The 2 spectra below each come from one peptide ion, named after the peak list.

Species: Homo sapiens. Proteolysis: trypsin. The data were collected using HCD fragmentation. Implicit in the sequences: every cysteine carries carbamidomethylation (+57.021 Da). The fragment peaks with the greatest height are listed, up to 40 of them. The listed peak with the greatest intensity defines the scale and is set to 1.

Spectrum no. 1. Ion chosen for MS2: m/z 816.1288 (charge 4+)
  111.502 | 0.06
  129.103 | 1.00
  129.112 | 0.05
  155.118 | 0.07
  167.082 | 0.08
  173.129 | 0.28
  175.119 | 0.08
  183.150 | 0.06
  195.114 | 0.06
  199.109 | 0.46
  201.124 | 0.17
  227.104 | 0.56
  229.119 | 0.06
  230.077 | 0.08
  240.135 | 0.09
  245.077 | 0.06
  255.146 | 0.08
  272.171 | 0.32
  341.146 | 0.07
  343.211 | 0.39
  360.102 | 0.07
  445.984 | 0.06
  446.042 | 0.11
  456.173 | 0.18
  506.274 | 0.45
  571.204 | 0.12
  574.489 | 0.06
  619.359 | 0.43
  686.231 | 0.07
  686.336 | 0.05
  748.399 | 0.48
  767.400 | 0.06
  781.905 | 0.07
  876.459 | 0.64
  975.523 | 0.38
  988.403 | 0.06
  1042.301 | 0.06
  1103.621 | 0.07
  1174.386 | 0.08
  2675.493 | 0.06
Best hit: LSPENDDDEDEDVKVEEAEKVQELYAPR - probable
Precursor mass error: +0.5 ppm
Cleavages seen: 10 of 27
Protein match: NBPF family member NBPF3 (NBPF3, Q9H094)
Organism: Homo sapiens
Neutral mass: 3260.486 Da
Peak annotations:
mz,ion
175.119,y1+ +R
272.171,y2+ +P
343.211,y3+ +A
506.274,y4+ +Y
619.359,y5+ +L
748.399,y6+ +E
876.459,y7+ +Q
975.523,y8+ +V
1103.621,y9+ +K
201.124,b2+ +LS
255.146,y2-NH3+
173.129,a2+
199.109,PE-CO internal
227.104,PE internal
229.119,VE internal
230.077,ND internal
245.077,DE internal
341.146,PEN internal
360.102,DDE internal
456.173,PEND internal
571.204,PENDD internal
686.231,PENDDD internal

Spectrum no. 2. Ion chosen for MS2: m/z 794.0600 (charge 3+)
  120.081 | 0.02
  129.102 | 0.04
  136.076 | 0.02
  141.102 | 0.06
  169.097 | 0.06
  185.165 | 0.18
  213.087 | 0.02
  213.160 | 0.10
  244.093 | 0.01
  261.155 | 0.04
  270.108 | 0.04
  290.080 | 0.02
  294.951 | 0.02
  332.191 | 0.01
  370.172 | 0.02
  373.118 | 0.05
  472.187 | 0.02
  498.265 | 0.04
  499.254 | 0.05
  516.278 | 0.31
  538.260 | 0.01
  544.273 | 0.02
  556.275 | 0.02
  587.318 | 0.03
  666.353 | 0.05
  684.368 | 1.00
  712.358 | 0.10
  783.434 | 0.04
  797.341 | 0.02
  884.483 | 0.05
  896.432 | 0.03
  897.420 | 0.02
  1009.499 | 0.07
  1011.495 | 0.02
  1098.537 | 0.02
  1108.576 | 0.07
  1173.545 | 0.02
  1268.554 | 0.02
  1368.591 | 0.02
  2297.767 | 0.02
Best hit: [+42.0106]-VIYDKDQFVCGETVPAPSANK - probable
Precursor mass error: +6.9 ppm
Cleavages seen: 7 of 20
Protein match: Diphthamide biosynthesis protein 3 (DPH3, Q96FX2)
Organism: Homo sapiens
Neutral mass: 2379.158 Da
Peak annotations:
mz,ion
261.155,y2+ +NK
332.191,y3+ +A
516.278,y5+ +PS
587.318,y6+ +A
684.368,y7+ +P
783.434,y8+ +V
884.483,y9+ +T
897.420,b15++
129.102,y1-H2O+
498.265,y5-H2O+
499.254,y5-NH3+
666.353,y7-H2O+
141.102,PA-CO internal
169.097,PA internal
244.093,DQ internal
370.172,PSAN internal
538.260,PAPSAN internal
120.081,imm. F
136.076,imm. Y